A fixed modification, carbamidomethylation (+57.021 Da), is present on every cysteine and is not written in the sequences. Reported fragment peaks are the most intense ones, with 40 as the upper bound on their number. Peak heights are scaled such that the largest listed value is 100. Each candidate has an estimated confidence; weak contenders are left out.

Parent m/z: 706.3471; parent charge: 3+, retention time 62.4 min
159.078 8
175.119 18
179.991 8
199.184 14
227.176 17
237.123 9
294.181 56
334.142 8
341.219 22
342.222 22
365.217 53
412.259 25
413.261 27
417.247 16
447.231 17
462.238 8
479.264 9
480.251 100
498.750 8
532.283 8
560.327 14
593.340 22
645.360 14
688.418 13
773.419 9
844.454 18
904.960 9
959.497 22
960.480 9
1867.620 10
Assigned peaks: 480.251 is y8²⁺ | 959.497 is y8 | 175.119 is y1 | 844.454 is y7 | 417.247 is y3 | 645.360 is y5 | 773.419 is y6 | 532.283 is y4
Peptide: QAIHASATNTYDAQLDLER
Estimated probability: 90%
Competing matches: n/a
Modified residues: none
Precursor error: +0.5 ppm
Matched intensity: 34%
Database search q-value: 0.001
From protein: Acyl-CoA hydratase (paaG, Q1LIJ1)
Location: 232-250
Neutral mass: 2116.019 Da
Stretches of unproven order: Q1-Y11, L17-E18

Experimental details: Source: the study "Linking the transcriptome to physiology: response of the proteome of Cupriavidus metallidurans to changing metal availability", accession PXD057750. Sample source (organism): Cupriavidus metallidurans CH34. Sample conditions: medium: Tris-buffered mineral salt medium with sodium gluconate. Proteins were cut into peptides with trypsin. The spectra come from Orbitrap Exploris 480, and fragmentation was by HCD.